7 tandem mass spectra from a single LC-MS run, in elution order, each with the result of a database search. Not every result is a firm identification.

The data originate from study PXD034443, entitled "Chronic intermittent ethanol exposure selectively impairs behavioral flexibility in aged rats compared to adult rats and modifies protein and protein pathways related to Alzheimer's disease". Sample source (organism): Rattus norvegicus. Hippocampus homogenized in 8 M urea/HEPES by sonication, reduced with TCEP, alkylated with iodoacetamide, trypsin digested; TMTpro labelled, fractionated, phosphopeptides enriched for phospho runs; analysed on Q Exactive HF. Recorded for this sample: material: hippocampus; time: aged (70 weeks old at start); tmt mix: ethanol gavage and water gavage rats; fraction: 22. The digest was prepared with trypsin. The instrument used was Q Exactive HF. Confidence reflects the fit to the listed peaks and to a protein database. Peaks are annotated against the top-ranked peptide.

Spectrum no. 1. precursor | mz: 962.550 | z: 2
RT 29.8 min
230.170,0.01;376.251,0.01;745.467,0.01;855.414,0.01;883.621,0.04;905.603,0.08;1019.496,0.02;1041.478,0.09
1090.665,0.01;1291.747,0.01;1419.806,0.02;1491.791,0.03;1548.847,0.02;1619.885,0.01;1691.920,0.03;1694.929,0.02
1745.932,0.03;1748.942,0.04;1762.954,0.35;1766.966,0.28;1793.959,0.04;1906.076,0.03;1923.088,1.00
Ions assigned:
y2+: 883.621
y6+: 1291.747
y7+: 1419.806
y8+: 1548.847
b1+: 376.251
b5+: 855.414
b7+: 1041.478
Proposed sequence: [TMTpro]-AEQAEADK[TMTpro]K[TMTpro] + a sodium ion in place of a proton (+21.982 Da) (site open)
Match confidence: 40%
Close rivals: none close

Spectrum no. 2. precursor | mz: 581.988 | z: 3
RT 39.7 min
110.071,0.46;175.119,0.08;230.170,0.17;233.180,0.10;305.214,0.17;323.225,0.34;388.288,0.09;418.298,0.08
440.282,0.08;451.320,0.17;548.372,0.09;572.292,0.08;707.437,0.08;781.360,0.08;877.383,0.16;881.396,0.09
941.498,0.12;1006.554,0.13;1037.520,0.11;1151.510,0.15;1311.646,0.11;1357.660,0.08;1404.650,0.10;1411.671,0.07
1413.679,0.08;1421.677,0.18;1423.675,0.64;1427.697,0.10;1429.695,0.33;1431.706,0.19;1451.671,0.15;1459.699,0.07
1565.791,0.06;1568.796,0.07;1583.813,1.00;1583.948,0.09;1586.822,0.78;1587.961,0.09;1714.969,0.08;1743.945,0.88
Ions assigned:
y1+: 451.320
y5+: 707.437
y7+: 941.498
b1+: 418.298
b6+: 1037.520
p+: 1743.945
tag ion: 305.214
Proposed sequence: [TMTpro]-LQQEPDGAGAK[TMTpro] plus a sodium ion in place of a proton (+21.982 Da), site not determined
Match confidence: 40%
Close rivals: none close

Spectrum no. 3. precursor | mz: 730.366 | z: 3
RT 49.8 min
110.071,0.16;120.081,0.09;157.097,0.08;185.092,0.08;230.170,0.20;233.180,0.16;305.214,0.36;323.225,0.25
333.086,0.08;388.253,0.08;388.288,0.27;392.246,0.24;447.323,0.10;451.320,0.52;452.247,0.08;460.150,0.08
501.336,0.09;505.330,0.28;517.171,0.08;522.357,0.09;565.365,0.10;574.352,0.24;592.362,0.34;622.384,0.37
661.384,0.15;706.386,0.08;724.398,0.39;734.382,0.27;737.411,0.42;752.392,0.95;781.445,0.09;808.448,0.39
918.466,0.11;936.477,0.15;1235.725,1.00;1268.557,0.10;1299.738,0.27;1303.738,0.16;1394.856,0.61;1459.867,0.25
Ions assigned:
y1+: 451.320
y2+: 565.365
y3+: 622.384
y4+: 737.411
y5+: 808.448
b1+: 392.246
b2+: 505.330
b3+: 592.362
b4+: 752.392
b6+: 936.477
b9+: 1268.557
b3-H2O+: 574.352
b4-H2O+: 734.382
b6-H2O+: 918.466
a4+: 724.398
int PS-CO: 157.097
int PS: 185.092
int C[Carbamidomethyl]N[Deamidated]G: 333.086
int PSC[Carbamidomethyl]N[Deamidated]: 460.150
int PSC[Carbamidomethyl]N[Deamidated]G: 517.171
tag ion: 305.214
Proposed sequence: [TMTpro]-SISC[Carbamidomethyl]PSC[Carbamidomethyl]N[Deamidated]GLADGNK[TMTpro]
Match confidence: 95%
Close rivals: none close
Chemical formula: C77[13C]14H151N21[15N]4O32S2
Residues the ladder does not order: P5-S6, C7-G9

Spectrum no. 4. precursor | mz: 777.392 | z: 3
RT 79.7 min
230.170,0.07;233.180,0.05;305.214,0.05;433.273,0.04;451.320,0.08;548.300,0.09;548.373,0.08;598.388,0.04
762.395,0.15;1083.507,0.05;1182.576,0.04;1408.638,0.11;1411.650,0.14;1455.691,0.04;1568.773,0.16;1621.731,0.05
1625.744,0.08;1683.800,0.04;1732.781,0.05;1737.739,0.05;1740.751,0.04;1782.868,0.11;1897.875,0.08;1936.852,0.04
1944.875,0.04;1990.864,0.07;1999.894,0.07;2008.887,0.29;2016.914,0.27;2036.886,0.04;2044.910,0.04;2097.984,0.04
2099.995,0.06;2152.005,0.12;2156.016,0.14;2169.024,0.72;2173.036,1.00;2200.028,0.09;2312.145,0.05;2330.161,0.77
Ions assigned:
y1+: 451.320
y2+: 598.388
y6+: 1083.507
y7+: 1182.576
y9+: 1455.691
y10+: 1568.773
y11+: 1683.800
y12+: 1782.868
b1+: 433.273
b2+: 548.300
b4+: 762.395
b12+: 1732.781
p+: 2330.161
tag ion: 305.214
Proposed sequence: [TMTpro]-QDVDLC[Carbamidomethyl]LVSSC[Carbamidomethyl]EFK[TMTpro] with a sodium ion in place of a proton (+21.982 Da) (unlocalised)
Match confidence: 90%
Close rivals: none close

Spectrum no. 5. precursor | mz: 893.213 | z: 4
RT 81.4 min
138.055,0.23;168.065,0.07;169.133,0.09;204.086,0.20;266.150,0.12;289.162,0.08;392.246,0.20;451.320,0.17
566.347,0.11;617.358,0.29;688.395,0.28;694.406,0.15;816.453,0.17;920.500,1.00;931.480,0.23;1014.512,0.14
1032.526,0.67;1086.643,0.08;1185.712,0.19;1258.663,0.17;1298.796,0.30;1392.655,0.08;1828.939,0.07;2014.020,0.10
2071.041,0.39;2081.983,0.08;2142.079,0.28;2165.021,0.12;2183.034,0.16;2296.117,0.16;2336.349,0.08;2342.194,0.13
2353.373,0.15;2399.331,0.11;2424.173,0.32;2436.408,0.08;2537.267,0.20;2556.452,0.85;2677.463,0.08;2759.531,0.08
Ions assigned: nothing assigned
Proposed sequence: unidentified

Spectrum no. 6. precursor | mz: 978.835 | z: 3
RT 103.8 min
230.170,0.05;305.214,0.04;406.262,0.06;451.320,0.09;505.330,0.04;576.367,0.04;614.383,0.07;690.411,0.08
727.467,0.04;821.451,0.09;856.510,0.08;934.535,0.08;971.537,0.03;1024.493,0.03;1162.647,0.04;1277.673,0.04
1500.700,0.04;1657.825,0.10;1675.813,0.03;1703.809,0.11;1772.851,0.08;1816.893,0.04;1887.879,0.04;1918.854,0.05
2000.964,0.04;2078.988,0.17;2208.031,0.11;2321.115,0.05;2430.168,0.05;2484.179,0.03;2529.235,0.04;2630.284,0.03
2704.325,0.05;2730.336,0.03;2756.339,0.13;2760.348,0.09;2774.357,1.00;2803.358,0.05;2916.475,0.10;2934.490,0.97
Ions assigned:
y1+: 451.320
y2+: 614.383
y3+: 727.467
y4+: 856.510
y5+: 971.537
y11+: 1657.825
y12+: 1772.851
y13+: 1887.879
y14+: 2000.964
y18+: 2430.168
y19+: 2529.235
b1+: 406.262
b2+: 505.330
b3+: 576.367
b4+: 690.411
b5+: 821.451
b6+: 934.535
b8+: 1162.647
b9+: 1277.673
b13+: 1703.809
b14+: 1816.893
b16+: 2078.988
b17+: 2208.031
b18+: 2321.115
b19+: 2484.179
a13+: 1675.813
p+: 2934.490
tag ion: 305.214
Proposed sequence: [TMTpro]-TVANMLIDDTSSEIFDELYK[TMTpro], carrying a sodium ion in place of a proton (+21.982 Da) at an undetermined site
Match confidence: 90%
Close rivals: none close

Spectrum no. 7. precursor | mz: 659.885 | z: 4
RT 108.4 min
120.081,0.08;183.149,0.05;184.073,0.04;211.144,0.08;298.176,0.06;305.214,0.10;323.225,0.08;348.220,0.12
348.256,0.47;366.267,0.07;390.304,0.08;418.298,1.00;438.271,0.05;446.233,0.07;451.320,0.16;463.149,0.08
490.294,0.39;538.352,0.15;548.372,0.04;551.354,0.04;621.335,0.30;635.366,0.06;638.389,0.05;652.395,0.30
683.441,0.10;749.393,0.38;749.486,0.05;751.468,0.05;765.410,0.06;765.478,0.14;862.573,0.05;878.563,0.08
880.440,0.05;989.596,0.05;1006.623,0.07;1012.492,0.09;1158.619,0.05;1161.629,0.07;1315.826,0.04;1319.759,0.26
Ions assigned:
y1+: 451.320
y2+: 538.352
y3+: 652.395
y4+: 765.478
y5+: 878.563
y6+: 1006.623
y9+: 1315.826
b1+: 418.298
b4+: 765.410
b5+: 880.440
y3-NH3+: 635.366
y6-NH3+: 989.596
a1+: 390.304
int PL-CO: 183.149
int PL: 211.144
int ISP: 298.176
int PLVQ: 438.271
int PC[Trioxidation]VD: 463.149
int PLVQL: 551.354
tag ion: 305.214
Proposed sequence: [TMTpro]-IPC[Trioxidation]VDAGLISPLVQLLNSK[TMTpro]
Match confidence: 85%
Close rivals: none close
Chemical formula: C105[13C]14H204N24[15N]4O35S
Residues the ladder does not order: P2-V4, A6-S10, P11-V13